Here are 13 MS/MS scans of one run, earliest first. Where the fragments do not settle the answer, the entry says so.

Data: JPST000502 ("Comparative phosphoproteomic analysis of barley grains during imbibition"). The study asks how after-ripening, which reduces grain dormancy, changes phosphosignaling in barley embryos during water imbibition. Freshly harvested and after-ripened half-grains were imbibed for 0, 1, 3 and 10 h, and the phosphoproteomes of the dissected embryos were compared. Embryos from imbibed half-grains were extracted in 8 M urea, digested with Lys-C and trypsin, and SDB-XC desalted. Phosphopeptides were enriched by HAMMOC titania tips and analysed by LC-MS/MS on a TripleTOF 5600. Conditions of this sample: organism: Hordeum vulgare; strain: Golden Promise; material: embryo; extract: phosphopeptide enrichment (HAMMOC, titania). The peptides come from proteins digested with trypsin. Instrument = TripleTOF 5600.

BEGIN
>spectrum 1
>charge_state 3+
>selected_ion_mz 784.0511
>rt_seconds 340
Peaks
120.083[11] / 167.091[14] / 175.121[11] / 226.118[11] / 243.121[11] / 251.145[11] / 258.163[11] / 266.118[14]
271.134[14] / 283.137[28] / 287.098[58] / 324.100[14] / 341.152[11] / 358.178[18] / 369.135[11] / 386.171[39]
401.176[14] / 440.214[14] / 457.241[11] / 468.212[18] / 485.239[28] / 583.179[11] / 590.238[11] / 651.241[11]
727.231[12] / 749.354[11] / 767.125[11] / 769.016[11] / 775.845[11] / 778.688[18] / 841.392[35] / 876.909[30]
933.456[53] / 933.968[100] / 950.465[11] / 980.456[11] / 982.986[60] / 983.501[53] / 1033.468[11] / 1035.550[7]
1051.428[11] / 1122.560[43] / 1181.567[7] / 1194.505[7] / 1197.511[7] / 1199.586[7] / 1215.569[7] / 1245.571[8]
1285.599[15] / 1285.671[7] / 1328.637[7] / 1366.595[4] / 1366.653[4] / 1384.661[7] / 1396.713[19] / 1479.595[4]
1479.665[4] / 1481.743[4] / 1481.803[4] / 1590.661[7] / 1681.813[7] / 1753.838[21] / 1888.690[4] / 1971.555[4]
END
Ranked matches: no reliable match
Measured neutral mass: 2349.131 Da

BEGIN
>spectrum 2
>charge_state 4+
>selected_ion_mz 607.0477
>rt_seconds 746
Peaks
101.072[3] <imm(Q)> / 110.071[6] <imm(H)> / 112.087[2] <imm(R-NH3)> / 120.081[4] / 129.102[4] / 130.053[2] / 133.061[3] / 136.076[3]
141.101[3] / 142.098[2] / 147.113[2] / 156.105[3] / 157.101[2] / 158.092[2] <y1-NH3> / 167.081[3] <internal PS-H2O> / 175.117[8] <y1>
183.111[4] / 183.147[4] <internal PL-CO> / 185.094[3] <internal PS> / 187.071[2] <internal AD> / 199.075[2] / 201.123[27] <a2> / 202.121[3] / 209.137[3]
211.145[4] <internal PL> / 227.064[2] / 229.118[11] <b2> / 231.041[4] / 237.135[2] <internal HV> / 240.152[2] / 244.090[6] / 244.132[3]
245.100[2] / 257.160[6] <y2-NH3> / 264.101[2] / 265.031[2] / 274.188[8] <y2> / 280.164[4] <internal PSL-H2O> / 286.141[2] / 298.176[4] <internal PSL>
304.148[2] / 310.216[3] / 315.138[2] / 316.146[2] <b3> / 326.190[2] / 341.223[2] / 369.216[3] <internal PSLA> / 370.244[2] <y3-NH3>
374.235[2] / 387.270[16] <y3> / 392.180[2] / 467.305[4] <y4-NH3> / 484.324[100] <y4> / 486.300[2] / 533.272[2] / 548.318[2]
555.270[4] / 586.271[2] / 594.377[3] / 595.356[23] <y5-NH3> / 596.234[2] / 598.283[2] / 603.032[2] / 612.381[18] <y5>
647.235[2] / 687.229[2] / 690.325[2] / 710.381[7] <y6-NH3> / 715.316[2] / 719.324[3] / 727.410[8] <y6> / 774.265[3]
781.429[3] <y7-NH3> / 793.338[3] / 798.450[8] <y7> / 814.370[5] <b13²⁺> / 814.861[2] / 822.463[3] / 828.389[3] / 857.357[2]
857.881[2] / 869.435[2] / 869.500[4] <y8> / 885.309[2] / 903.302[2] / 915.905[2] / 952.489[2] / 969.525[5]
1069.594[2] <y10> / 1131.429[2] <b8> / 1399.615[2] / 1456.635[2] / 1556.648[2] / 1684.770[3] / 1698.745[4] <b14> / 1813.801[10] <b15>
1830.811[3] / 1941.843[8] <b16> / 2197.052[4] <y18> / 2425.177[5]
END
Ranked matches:
#1 DLSNGC[+305.0682]HVKPSLAADQPLVR [80%]
#2 anything else [20%]
Measured neutral mass: 2424.162 Da

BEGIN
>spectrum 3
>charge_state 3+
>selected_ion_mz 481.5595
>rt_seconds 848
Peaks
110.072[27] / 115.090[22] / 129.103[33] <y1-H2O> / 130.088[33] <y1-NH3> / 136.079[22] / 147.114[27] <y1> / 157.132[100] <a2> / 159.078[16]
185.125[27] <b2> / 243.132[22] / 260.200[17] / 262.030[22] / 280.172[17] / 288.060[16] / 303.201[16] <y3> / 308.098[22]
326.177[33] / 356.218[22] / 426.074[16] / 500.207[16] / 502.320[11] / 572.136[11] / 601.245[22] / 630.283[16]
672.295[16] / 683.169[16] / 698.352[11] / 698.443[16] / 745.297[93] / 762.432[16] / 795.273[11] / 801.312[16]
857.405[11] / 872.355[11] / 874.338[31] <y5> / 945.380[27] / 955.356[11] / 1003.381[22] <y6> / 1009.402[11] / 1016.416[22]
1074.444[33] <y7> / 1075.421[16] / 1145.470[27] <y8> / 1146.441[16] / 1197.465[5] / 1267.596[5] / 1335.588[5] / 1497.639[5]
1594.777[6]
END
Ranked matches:
#1 ALIAAEYC[+305.0682]GVK [90%]
Elemental formula: C61H99N15O21S2
Error: -1.0 ppm
Intensity explained: 33%
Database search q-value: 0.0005
Measured neutral mass: 1441.657 Da
Order not fixed by the main ion series: A1-L2, Y7-C8, G9-V10

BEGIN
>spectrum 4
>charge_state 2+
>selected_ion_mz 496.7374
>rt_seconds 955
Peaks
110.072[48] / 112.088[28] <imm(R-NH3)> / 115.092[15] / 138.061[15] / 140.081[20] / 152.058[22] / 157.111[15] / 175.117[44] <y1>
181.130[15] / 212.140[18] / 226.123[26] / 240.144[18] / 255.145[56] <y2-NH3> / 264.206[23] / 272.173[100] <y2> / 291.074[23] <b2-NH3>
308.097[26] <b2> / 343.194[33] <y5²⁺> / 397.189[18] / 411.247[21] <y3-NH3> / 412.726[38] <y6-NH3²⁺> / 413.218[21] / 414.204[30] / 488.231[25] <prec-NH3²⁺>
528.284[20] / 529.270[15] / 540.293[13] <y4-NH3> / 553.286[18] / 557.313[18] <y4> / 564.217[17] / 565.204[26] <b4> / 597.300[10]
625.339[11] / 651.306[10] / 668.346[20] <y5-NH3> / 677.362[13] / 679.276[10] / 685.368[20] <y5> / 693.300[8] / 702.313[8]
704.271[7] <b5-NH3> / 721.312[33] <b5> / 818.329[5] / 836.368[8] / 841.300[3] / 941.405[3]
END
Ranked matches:
#1 C[+47.9847]RQERPR [85%]
#2 anything else [15%]
Elemental formula: C36H65N17O14S
Error: -1.5 ppm
Intensity explained: 53%
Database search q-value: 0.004
Measured neutral mass: 991.460 Da
Order not fixed by the main ion series: C1-R2

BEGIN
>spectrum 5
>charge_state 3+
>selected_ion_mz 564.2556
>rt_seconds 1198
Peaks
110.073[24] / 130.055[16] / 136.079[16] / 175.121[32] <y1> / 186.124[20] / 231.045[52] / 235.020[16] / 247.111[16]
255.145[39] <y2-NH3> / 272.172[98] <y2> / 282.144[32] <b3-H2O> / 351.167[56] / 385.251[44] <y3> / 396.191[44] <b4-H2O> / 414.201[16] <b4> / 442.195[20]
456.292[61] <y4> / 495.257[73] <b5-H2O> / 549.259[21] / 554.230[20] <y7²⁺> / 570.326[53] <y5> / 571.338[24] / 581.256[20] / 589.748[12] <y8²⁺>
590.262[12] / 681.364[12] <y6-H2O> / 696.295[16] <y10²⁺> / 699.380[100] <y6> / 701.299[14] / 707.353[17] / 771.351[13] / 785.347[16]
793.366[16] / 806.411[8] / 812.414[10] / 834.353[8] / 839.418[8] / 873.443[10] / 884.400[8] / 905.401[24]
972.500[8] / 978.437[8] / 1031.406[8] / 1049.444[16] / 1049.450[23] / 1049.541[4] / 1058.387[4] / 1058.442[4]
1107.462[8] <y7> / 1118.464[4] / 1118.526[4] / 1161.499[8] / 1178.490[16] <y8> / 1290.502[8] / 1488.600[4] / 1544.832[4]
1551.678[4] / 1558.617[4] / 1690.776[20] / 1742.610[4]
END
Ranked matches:
#1 EGLNVAC[+305.0682]ENALPR [90%]
Elemental formula: C67H111N21O26S2
Error: -0.0 ppm
Intensity explained: 53%
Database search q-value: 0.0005
Measured neutral mass: 1689.745 Da
Order not fixed by the main ion series: E1-L3

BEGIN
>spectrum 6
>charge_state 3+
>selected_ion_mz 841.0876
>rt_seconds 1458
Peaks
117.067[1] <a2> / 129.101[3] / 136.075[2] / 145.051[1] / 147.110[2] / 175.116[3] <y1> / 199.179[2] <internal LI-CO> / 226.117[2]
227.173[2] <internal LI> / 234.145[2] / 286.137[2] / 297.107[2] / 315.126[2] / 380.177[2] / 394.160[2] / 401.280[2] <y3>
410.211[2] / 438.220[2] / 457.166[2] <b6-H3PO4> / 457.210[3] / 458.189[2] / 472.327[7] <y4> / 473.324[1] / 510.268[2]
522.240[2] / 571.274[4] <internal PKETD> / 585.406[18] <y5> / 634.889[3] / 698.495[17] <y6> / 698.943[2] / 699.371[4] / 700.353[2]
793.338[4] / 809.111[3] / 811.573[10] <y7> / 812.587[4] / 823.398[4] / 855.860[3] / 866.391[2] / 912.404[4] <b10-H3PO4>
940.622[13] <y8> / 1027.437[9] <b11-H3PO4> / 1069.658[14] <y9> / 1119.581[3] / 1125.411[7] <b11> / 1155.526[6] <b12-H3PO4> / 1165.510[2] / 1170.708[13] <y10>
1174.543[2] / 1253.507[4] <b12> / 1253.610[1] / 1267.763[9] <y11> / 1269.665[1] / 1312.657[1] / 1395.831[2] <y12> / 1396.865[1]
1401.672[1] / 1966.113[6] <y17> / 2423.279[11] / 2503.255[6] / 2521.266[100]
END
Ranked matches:
#1 SGEGGS[+79.9663]PKETDKPTEELILALLR selected as M+1 [60%]
#2 S[+79.9663]GEGGSPKETDKPTEELILALLR selected as M+1 [25%]
Measured neutral mass: 2520.241 Da (M+1 peak)

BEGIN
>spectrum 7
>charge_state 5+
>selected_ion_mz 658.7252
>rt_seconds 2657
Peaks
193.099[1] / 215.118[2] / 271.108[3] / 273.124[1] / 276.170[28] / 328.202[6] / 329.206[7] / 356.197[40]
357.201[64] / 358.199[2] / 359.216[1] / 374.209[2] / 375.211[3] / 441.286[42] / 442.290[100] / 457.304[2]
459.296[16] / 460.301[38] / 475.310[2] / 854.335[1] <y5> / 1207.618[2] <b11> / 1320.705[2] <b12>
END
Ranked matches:
#1 KRGDSHLAVDQLLM[+15.9949]GLLEDSQIADC[+305.0682]LK [35%]
#2 anything else [65%]
Measured neutral mass: 3288.590 Da

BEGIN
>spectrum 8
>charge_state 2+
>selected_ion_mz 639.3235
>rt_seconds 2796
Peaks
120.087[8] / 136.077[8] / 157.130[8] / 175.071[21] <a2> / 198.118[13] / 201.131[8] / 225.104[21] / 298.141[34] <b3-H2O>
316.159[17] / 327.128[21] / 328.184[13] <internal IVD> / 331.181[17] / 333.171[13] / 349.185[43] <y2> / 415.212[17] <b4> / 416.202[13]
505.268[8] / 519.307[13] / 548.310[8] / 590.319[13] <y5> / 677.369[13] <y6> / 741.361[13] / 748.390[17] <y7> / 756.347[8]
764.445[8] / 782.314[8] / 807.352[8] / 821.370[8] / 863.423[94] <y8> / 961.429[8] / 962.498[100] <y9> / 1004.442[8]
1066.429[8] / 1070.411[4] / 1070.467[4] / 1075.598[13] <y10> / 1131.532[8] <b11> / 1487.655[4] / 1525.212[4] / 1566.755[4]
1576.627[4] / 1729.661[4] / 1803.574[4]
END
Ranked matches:
#1 DSIVDASAAVW[+15.9949]K [90%]
Elemental formula: C56H88N14O20
Error: +2.0 ppm
Intensity explained: 57%
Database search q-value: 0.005
Measured neutral mass: 1276.632 Da
Order not fixed by the main ion series: D1-S2, A8-V10

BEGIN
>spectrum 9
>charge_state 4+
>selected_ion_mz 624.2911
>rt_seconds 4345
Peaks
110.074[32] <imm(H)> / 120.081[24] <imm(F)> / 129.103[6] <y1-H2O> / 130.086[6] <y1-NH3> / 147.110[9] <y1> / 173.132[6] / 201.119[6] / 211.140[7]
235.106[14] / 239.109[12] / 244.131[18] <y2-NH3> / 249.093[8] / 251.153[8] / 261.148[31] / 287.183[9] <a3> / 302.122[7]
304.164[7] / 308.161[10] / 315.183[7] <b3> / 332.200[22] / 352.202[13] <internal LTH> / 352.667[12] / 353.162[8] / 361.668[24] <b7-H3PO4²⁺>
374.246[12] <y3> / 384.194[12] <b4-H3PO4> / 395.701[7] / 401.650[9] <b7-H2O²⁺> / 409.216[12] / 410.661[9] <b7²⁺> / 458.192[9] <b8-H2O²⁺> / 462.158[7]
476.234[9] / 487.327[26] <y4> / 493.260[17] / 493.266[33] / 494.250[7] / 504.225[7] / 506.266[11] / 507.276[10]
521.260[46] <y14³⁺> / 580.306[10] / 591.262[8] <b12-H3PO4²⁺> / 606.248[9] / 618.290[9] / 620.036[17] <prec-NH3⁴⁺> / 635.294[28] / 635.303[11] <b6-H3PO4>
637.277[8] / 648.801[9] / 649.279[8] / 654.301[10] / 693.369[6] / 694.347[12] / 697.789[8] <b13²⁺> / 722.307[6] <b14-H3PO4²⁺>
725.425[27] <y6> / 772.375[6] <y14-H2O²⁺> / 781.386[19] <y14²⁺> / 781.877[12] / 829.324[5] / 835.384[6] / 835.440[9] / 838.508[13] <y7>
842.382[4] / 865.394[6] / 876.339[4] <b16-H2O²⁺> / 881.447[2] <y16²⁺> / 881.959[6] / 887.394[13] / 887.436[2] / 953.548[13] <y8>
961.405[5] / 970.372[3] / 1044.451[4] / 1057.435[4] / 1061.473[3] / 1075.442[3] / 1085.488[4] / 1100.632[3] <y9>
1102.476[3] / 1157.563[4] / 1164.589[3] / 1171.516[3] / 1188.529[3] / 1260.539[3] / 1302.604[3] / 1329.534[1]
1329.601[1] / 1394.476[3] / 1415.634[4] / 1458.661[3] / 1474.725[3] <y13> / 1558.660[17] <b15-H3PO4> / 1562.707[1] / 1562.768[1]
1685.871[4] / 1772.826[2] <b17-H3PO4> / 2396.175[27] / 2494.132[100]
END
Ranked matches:
#1 RSAS[+79.9663]HNSLSGSDDFDLTHLLNK [85%]
#2 RS[+79.9663]ASHNSLSGSDDFDLTHLLNK [10%]
Elemental formula: C101H161N32O40P
Error: +2.7 ppm
Intensity explained: 40%
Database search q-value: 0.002
Measured neutral mass: 2493.135 Da
Order not fixed by the main ion series: R1-A3, S4-N6, G10-D13, T17-H18, L20-N21

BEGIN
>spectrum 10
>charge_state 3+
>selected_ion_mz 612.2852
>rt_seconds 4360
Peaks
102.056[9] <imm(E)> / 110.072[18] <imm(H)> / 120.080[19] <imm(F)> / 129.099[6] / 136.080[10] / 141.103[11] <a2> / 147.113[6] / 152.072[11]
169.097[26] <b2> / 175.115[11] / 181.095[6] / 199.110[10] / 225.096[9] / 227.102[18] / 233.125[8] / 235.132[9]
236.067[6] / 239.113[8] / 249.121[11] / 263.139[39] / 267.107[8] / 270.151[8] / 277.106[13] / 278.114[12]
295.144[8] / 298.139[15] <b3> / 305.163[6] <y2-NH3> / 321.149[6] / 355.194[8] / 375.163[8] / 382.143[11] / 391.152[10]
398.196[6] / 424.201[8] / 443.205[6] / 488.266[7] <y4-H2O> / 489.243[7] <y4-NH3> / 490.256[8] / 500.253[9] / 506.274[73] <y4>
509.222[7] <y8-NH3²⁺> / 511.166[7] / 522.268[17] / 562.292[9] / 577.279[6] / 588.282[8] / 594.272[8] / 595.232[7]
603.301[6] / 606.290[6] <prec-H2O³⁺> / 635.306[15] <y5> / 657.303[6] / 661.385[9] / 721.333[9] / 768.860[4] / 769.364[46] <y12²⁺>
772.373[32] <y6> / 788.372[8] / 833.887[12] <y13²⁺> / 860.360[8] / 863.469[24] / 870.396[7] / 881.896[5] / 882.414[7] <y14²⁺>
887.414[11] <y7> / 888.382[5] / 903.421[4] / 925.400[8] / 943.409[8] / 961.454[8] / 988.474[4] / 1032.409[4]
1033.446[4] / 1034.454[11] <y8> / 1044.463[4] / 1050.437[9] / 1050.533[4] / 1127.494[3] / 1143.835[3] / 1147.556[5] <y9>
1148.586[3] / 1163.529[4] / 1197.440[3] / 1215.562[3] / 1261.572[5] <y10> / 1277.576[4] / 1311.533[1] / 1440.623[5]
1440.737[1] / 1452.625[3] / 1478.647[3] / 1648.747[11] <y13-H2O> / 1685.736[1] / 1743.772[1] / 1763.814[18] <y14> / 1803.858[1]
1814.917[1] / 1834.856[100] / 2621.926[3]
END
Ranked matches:
#1 APEP[+15.9949]YNLFDHEPSFR [70%]
#2 anything else [30%]
Measured neutral mass: 1833.834 Da

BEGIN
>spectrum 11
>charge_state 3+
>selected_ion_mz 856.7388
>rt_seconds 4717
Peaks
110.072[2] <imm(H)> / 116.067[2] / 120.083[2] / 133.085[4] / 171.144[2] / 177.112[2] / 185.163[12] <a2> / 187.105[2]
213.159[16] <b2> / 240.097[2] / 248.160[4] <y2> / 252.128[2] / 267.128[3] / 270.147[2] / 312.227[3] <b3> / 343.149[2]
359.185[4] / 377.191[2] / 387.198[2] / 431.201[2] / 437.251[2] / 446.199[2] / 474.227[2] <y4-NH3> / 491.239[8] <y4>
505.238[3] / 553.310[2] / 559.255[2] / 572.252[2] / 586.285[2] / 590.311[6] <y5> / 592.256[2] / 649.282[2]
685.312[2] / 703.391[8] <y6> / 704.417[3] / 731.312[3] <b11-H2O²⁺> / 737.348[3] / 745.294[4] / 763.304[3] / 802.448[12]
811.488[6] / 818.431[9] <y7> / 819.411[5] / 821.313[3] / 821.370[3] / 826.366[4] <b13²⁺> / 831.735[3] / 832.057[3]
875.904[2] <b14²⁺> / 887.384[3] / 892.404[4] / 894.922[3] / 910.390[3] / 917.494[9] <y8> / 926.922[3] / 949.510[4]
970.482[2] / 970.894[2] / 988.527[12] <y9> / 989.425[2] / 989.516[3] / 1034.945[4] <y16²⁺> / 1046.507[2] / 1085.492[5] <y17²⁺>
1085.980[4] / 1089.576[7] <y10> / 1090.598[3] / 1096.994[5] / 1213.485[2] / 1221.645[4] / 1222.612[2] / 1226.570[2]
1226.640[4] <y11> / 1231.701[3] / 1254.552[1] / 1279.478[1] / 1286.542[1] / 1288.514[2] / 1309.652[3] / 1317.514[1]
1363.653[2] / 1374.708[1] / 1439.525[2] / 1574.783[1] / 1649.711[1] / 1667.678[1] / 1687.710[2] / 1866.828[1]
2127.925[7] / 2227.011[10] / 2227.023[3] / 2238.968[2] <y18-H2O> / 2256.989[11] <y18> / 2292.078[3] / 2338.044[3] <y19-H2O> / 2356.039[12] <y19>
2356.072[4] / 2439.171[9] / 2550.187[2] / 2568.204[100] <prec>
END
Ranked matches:
#1 LVVSTSC[+305.0682]SLM[+15.9949]HTAVDLVNETK [75%]
#2 anything else [25%]
Measured neutral mass: 2567.195 Da

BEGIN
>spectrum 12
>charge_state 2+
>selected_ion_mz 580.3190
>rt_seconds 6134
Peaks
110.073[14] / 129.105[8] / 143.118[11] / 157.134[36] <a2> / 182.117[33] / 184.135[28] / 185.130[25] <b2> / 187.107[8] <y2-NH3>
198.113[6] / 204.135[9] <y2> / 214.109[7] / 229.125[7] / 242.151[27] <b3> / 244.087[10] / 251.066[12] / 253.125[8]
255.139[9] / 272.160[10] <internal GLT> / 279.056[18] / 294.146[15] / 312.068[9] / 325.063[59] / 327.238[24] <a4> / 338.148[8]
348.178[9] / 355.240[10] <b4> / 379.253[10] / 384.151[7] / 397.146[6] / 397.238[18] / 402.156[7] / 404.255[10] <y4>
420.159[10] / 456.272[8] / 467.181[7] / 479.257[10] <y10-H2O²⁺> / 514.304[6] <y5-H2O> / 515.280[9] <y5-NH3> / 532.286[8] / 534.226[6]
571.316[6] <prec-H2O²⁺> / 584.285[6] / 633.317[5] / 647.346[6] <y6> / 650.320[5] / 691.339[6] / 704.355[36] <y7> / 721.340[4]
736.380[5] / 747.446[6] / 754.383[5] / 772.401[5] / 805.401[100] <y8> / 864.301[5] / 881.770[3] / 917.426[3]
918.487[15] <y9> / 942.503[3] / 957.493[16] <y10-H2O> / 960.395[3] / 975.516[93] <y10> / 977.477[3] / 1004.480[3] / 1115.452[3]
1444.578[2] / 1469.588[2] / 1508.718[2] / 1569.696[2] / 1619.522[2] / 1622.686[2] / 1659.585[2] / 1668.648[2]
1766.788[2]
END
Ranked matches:
#1 ALGLTGDQTVGK [99%]
Elemental formula: C49H86N14O18
Error: -0.9 ppm
Intensity explained: 51%
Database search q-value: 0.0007
Measured neutral mass: 1158.623 Da
Peptide ends: one end was not made by the enzyme
Order not fixed by the main ion series: A1-L2, D7-Q8, T9-V10, G11-K12

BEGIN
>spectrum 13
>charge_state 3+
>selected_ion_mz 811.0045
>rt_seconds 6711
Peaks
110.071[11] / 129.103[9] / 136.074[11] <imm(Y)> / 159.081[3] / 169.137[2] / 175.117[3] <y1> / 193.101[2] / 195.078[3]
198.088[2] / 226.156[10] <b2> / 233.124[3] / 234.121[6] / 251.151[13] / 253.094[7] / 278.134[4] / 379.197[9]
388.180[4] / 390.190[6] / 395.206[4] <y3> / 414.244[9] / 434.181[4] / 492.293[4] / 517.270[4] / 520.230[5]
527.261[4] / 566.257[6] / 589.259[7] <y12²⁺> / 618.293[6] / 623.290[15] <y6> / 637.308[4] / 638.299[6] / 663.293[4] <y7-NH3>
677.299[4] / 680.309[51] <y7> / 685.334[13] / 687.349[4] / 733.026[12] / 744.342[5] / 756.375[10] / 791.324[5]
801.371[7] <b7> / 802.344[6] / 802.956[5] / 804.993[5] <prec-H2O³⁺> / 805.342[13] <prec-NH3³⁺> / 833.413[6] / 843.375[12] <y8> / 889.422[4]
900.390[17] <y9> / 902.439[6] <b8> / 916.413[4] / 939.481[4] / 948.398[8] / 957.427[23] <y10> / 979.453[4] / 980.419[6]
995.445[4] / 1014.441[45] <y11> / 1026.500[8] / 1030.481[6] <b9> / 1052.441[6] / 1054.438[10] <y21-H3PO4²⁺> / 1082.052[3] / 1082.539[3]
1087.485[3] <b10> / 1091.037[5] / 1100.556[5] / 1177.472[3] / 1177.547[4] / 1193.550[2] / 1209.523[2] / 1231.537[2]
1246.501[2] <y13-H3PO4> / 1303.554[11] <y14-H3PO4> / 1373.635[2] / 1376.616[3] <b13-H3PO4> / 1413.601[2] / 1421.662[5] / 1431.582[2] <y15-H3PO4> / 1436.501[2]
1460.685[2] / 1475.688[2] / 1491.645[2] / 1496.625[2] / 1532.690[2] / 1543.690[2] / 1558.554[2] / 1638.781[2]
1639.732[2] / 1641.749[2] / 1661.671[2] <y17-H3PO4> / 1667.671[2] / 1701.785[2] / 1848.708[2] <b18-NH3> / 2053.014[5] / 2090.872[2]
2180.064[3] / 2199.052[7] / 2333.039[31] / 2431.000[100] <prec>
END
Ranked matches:
#1 PKPYGEETQGS[+79.9663]YGGGYGGGNYGR [99%]
Elemental formula: C102H144N29O39P
Error: +0.1 ppm
Intensity explained: 51%
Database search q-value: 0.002
Measured neutral mass: 2429.992 Da
Order not fixed by the main ion series: P1-K2, P3-E7, G18-N20, Y21-G22